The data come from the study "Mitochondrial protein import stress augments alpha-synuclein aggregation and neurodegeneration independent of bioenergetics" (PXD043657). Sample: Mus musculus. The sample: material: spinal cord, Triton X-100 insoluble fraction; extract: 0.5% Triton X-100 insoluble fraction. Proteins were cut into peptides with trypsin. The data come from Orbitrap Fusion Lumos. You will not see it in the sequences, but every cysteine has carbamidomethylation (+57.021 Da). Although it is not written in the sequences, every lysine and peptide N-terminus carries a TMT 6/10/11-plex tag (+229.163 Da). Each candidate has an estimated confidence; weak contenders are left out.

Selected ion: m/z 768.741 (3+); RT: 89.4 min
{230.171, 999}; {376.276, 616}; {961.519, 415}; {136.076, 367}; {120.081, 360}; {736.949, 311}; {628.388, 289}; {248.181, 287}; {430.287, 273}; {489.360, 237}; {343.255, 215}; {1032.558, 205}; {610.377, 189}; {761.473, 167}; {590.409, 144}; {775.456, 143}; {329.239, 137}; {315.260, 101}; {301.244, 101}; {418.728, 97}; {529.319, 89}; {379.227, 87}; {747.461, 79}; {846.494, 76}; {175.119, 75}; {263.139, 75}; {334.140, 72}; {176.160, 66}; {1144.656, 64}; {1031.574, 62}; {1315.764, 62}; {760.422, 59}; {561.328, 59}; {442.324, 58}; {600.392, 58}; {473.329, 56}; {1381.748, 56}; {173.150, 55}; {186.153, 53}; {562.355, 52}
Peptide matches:
- ISPTFADAYSNM(+15.99)GNTLK, firm, 99%
Modified residues: oxidation on M12; Molecular formula: C96[13C]8H164N22[15N]2O32S; Monoisotopic mass: 2303.1873 Da; Bond coverage: 11 of 16; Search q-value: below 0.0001; Protein's organism: Mus musculus; Precursor neutral mass: 2303.201 Da; Order not shown by the fragments: P3-T4, Y9-M12, G13-N14
Fragment annotation: {"230.171": "tag ion", "376.276": "y1", "961.519": "b7", "136.076": "imm Y", "120.081": "imm F", "628.388": "b4", "430.287": "b2", "489.360": "y2", "343.255": "b1", "1032.558": "b8", "610.377": "b4-18", "761.473": "y5", "590.409": "y3", "775.456": "b5", "315.260": "a1", "747.461": "a5", "846.494": "b6", "334.140": "internal FAD", "600.392": "a4"}